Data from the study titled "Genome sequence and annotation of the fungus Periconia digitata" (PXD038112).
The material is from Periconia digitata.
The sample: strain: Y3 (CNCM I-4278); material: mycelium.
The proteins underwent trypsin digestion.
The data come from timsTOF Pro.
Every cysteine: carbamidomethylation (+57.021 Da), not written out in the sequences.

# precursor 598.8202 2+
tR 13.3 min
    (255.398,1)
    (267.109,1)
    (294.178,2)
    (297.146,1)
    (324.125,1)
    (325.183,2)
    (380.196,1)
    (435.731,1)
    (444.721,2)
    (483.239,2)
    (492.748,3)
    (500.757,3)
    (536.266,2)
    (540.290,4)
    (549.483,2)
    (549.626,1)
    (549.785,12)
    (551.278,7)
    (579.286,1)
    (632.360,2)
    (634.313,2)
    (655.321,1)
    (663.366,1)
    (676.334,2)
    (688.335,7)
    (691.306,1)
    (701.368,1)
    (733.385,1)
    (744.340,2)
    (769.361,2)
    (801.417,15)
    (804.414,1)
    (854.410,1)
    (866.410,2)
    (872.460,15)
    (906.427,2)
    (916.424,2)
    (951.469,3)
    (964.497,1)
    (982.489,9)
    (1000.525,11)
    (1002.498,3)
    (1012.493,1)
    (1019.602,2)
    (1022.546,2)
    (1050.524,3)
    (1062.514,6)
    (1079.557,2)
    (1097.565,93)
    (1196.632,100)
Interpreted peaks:
1196.632 precursor
1097.565 y10
801.417 y7
872.460 y8
1000.525 y9
982.489 y9-H2O
551.278 y5
688.335 y6
1050.524 b10
500.757 y9++
325.183 b3
676.334 internal PQALHE
294.178 y2
1079.557 y10-H2O
324.125 internal HEG
Best match: VPQALHEGAFK
Probability correct: 0.99
PTMs: none; Error: -7.6 ppm; Bond coverage: 8 of 10; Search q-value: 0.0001; Protein: TPR domain protein (PDIGIT_LOCUS1911, A0A9W4U5Q3); Organism: Periconia digitata; Observed mass: 1195.626 Da